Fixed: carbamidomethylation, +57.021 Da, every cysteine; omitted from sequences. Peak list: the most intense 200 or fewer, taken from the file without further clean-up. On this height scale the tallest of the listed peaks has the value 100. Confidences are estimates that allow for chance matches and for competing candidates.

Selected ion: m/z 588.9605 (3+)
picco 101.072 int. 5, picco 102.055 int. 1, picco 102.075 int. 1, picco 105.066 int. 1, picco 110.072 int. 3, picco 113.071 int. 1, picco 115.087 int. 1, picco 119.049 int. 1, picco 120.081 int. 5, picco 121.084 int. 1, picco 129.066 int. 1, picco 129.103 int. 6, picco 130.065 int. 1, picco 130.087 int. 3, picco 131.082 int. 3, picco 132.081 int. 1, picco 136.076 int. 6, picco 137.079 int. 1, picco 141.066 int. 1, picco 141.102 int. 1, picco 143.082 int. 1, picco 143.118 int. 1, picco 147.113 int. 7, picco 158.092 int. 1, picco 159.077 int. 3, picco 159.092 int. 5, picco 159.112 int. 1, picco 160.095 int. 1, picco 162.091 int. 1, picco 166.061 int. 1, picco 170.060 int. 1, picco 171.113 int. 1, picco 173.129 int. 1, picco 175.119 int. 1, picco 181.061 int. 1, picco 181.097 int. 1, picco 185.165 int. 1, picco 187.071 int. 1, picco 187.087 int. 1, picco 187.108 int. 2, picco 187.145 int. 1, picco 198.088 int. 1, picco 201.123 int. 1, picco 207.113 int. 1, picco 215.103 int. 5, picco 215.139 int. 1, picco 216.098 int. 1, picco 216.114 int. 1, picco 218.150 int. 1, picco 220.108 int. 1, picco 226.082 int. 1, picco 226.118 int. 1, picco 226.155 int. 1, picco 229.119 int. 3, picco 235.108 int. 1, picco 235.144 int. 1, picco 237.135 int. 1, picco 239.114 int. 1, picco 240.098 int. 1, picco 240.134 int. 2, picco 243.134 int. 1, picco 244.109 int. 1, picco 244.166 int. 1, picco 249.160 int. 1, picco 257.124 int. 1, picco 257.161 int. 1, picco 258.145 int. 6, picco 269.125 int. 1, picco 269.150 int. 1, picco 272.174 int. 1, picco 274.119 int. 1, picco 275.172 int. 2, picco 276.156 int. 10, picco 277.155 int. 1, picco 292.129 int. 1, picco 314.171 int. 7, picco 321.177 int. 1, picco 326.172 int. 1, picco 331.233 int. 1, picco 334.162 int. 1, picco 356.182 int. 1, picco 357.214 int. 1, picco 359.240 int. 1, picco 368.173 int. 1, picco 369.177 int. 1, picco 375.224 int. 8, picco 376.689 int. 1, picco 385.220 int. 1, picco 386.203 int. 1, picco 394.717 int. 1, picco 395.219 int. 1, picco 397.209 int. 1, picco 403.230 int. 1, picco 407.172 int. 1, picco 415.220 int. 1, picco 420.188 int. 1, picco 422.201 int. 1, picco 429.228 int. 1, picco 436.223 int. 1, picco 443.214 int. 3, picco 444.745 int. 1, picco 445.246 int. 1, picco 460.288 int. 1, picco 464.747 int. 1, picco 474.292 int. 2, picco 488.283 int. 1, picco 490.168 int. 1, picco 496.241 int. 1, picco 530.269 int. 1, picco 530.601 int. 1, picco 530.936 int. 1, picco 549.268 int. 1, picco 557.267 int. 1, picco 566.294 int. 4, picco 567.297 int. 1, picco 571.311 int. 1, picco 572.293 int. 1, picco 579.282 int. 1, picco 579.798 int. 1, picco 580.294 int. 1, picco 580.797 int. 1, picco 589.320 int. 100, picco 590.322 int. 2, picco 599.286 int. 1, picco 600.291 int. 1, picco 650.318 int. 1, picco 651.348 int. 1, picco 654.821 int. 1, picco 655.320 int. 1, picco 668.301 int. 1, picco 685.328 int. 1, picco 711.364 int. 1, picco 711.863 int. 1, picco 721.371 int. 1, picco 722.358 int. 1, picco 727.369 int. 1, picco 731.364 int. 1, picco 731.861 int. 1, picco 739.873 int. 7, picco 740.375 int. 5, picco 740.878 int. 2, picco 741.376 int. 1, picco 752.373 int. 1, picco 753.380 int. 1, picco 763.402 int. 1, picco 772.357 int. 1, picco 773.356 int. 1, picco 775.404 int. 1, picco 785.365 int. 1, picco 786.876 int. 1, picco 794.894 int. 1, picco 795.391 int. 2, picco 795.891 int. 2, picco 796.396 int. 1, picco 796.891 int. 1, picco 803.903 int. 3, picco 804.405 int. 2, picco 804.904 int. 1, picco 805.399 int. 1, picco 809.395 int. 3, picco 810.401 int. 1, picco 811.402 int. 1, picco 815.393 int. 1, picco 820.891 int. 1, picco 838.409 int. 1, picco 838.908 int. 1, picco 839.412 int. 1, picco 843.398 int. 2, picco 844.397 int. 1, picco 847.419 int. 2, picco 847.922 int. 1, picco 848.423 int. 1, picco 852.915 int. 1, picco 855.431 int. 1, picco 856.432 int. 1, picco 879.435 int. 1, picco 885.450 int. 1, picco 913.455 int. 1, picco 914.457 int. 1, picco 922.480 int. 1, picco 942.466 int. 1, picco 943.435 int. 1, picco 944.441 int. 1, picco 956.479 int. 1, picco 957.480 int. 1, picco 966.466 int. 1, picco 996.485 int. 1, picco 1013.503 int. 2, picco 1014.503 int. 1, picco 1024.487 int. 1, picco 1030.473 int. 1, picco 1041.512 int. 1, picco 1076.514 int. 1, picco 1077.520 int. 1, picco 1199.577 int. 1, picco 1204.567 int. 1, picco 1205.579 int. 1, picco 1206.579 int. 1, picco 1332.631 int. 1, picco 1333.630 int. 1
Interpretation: ASQGIRN(deam)DLGWYQQK - confident, 99%
Modifications: deamidation on N7; Mass error: +0.3 ppm; Cleavages seen: 12 of 14
Ions assigned: 101.072 = imm(Q); 102.075 = imm(Q) iso1; 129.103 = y1-H2O; 130.087 = y1-NH3; 131.082 = a2; 136.076 = imm(Y); 137.079 = imm(Y) iso1; 141.066 = b2-H2O; 143.118 = GI-CO internal; 147.113 = y1; 159.077 = b2; 159.092 = imm(W); 160.095 = imm(W) iso1; 171.113 = GI internal; 198.088 = SQ-H2O internal; 201.123 = DL-CO internal; 216.098 = SQ internal; 216.114 = GW-CO internal; 229.119 = DL internal; 244.109 = GW internal; 257.124 = QQ internal; 257.161 = y2-H2O; 258.145 = y2-NH3; 269.125 = b3-H2O; 275.172 = y2; 292.129 = YQ internal; 368.173 = y5-NH3++; 376.689 = y5++; 385.220 = y3-H2O; 386.203 = y3-NH3; 403.230 = y3; 407.172 = GWY internal; 420.188 = YQQ internal; 422.201 = b8++; 549.268 = y4-NH3; 566.294 = y4; 567.297 = y4 iso1; 654.821 = y10++; 655.320 = y10++ iso1; 711.364 = y11++; 711.863 = y11++ iso1; 731.364 = y12-NH3++; 731.861 = y12-NH3++ iso1; 739.873 = y12++; 740.375 = y12++ iso1; 740.878 = y12++ iso2; 741.376 = y12++ iso3; 752.373 = y5; 753.380 = y5 iso1; 794.894 = y13-H2O++; 795.391 = y13-NH3++; 795.891 = y13-NH3++ iso1; 796.396 = y13-NH3++ iso2; 796.891 = y13-NH3++ iso3; 803.903 = y13++; 804.405 = y13++ iso1; 804.904 = y13++ iso2; 805.399 = y13++ iso3; 809.395 = y6; 810.401 = y6 iso1; 811.402 = y6 iso2; 838.409 = y14-H2O++; 838.908 = y14-H2O++ iso1; 839.412 = y14-H2O++ iso2; 843.398 = b8; 844.397 = b8 iso1; 847.419 = y14++; 847.922 = y14++ iso1; 848.423 = y14++ iso2; 922.480 = y7; 956.479 = b9; 957.480 = b9 iso1; 1013.503 = b10; 1014.503 = b10 iso1; 1199.577 = b11

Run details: The sample under study is from Homo sapiens. Sample details: material: blood plasma; clinical group: obesity; extract: undepleted plasma digest. Proteolytic enzyme: trypsin. Precursors were fragmented using HCD.